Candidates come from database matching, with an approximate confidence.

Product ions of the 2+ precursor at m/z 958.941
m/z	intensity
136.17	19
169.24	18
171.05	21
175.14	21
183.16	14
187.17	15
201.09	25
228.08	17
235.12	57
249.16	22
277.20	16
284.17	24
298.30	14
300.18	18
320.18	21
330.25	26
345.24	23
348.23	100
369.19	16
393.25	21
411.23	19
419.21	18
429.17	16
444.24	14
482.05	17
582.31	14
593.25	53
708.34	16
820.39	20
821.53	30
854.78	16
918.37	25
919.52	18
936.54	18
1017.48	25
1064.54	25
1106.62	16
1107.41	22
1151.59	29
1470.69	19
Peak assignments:
175.14,y1
235.12,b2
320.18,a3
330.25,b3-H2O
348.23,b3
393.25,y3
419.21,a4
429.17,b4-H2O
593.25,y5
708.34,y6
821.53,y7
918.37,y8-H2O
919.52,y8-H2O isotope
936.54,y8
1064.54,y10
1151.59,y11
1470.69,y14
Top hit: M(+15.99)SLVGDFSGADIDAEAFR
Estimated probability: 99%
Lower-ranked matches: none
Formula: C82H125N21O30S; Monoisotopic mass: 1915.8622 Da; Intensity explained: 55%; Residues whose order the peaks leave open: M1-S2, G5-F7, G9-A10, A14-E15, A16-F17

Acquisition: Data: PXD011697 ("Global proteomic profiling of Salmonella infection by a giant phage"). The sample was prepared from Salmonella phage SPN3US. Sample conditions: material: cells; medium: M9CA medium with glucose. Digestion of the proteins employed trypsin. Source instrument: Orbitrap Fusion Lumos. Fragments were measured at unit resolution, so match them within 0.5 m/z.